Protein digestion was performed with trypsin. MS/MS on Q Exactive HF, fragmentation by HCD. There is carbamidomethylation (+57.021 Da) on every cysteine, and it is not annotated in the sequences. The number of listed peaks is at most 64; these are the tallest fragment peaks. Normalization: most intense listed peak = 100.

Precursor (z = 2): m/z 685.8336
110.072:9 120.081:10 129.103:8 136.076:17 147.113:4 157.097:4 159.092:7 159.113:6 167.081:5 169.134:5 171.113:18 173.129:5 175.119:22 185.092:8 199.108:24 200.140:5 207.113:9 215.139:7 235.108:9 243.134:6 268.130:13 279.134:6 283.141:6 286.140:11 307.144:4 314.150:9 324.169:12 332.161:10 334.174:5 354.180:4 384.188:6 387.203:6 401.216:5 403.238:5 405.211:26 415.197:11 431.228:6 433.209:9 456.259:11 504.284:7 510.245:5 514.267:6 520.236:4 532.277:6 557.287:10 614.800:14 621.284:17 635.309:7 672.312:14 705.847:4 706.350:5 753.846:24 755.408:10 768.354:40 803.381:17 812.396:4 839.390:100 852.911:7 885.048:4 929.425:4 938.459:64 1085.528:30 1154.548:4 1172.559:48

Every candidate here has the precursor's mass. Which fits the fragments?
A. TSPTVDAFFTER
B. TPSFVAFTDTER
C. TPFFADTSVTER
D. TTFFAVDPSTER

B; TPSFVAFTDTER.

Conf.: 0.99
Peak identities:
120.08 → imm(F)
157.10 → internal-PS-CO
167.08 → internal-PS-H2O
171.11 → a2
175.12 → y1
185.09 → internal-PS
199.11 → b2
207.11 → internal-SF-CO
235.11 → internal-SF
268.13 → b3-H2O
286.14 → b3
314.15 → internal-PSF-H2O
332.16 → internal-PSF
334.17 → internal-SFV
387.20 → y3-H2O
405.21 → y3
415.20 → b4-H2O
431.23 → internal-PSFV
433.21 → b4
504.28 → a5
514.27 → b5-H2O
520.24 → y4
532.28 → b5
621.28 → y5
635.31 → y11^2
768.35 → y6
839.39 → y7
938.46 → y8
1085.53 → y9
1154.55 → y10-H2O
1172.56 → y10